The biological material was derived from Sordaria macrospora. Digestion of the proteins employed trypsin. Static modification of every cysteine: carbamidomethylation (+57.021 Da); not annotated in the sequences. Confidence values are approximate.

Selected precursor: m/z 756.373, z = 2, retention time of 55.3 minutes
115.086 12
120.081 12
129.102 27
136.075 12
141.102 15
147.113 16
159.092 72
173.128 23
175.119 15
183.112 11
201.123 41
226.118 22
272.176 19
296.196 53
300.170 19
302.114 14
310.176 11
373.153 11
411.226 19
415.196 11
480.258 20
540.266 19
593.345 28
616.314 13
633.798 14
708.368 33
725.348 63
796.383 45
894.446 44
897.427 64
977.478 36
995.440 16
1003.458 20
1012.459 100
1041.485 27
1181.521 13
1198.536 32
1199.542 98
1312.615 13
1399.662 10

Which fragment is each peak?
147.11: y1
310.18: y2
411.23: y3
540.27: y4
725.35: y6
796.38: y7
897.43: y8
1012.46: y9
1198.54: y10
201.12: b2
129.10: y1-H2O
995.44: y9-NH3
183.11: b2-H2O
296.20: b3-H2O
173.13: a2
272.18: internal LW-CO
300.17: internal LW
302.11: internal WD
415.20: internal LWD
136.08: immonium Y
159.09: immonium W

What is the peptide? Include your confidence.
LSLWDTAGQETYK 99%

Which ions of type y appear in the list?
y1, y2, y3, y4, y6, y7, y8, y9 and y10.

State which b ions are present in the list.
b2.

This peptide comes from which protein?
Uncharacterized protein (SMACR_02376, A0A8S8ZSM3), residues 117 to 129.